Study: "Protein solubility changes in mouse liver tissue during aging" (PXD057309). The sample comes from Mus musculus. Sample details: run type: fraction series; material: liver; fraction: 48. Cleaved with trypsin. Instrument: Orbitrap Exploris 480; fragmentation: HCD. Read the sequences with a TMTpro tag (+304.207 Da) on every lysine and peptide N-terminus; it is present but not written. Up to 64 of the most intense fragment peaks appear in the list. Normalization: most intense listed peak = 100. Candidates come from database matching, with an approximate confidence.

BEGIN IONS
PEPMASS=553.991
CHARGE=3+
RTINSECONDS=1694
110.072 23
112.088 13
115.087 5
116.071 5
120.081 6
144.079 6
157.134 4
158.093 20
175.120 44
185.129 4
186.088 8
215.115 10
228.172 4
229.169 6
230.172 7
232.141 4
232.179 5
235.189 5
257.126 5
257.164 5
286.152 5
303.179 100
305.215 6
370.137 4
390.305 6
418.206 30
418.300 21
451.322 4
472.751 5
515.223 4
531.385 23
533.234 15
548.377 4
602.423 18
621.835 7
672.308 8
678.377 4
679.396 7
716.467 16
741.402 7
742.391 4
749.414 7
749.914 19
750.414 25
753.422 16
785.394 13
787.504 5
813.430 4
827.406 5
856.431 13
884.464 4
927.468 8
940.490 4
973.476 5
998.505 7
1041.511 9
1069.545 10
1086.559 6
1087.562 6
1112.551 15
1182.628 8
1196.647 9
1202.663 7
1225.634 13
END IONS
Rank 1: LLANAALRDDAGR [0.99]
Modifications: only the fixed ones
Chemical formula: C64[13C]7H123N21[15N]2O22
Theoretical neutral mass: 1658.9389 Da
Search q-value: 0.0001
Protein match: Tankyrase 1 binding protein 1 (Tnks1bp1, A0A571BEG9)
Residues: 17-29
Precursor neutral mass: 1658.951 Da
Order not shown by the fragments: A6-R8
Marked peaks: 175.12 is y1 | 232.14 is y2 | 303.18 is y3 | 418.21 is y4 | 533.23 is y5 | 472.75 is y9^2+ | 621.84 is y12^2+ | 418.30 is b1 | 531.39 is b2 | 602.42 is b3 | 716.47 is b4 | 787.50 is b5 | 679.40 is b10^2+ | 158.09 is y1-NH3 | 215.12 is y2-NH3 | 286.15 is y3-NH3 | 515.22 is y5-H2O | 672.31 is y6-NH3 | 785.39 is y7-NH3 | 856.43 is y8-NH3 | 927.47 is y9-NH3 | 1041.51 is y10-NH3 | 1112.55 is y11-NH3 | 1225.63 is y12-NH3 | 390.31 is a1 | 157.13 is internal-LA-CO | 185.13 is internal-LA | 186.09 is internal-AN | 257.13 is internal-ANA | 112.09 is imm(R-NH3) | 305.22 is tag ion